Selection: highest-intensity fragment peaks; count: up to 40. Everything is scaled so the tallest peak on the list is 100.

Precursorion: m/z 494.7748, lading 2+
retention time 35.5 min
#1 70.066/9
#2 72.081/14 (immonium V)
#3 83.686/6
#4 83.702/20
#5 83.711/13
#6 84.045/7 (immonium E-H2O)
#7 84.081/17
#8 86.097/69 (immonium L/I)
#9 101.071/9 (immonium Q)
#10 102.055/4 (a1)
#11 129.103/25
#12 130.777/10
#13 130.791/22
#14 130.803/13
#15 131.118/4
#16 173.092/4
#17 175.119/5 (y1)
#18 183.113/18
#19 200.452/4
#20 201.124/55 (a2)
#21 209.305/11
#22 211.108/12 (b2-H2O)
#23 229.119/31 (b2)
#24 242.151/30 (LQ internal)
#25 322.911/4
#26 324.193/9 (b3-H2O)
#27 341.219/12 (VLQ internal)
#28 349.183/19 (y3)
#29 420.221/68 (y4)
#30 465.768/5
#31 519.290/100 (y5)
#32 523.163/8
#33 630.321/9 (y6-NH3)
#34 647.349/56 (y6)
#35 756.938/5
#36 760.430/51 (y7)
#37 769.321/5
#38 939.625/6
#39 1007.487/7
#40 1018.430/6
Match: EVLQVASSR
Certainty: 99%
Theoretical neutral mass: 987.5349 Da
Mass error: +0.1 ppm
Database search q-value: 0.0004
Source protein: DNA (cytosine-5)-methyltransferase 3A (DNMT3A, Q9Y6K1)
Precursor neutral mass: 987.535 Da

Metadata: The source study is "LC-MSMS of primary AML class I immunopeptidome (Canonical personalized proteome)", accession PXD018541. The sample was prepared from Homo sapiens. Experimental condition: material: leukemic blasts; clinical group: acute myeloid leukemia; extract: MHC class I peptides. The spectra come from peptides that were not subjected to protease digestion. Instrument of acquisition: Q Exactive HF.